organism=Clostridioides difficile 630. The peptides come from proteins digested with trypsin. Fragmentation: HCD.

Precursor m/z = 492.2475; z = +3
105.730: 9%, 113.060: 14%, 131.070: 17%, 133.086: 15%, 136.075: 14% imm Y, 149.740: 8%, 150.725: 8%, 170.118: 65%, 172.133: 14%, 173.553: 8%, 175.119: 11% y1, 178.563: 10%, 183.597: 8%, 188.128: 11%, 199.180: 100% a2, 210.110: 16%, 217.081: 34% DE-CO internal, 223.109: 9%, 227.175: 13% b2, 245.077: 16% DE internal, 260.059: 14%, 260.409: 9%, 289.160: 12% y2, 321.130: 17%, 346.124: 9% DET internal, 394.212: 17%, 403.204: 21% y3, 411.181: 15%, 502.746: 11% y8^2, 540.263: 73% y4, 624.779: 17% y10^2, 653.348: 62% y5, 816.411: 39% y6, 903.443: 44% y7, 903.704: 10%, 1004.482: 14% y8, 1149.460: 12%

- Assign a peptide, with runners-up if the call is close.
  LLDETSYIHNNR
Certainty: near certain, 99%
Close rivals: none close

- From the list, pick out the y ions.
  y1, y2, y3, y4, y5, y6, y7, y8 and y10.

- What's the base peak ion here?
  The ion at m/z 199.180 is a2, corresponding to the first 2 residues (LL), charge 1+, minus CO.

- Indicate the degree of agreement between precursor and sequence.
  The calculated m/z equals 492.2477; accordingly, the error equals -0.4 ppm.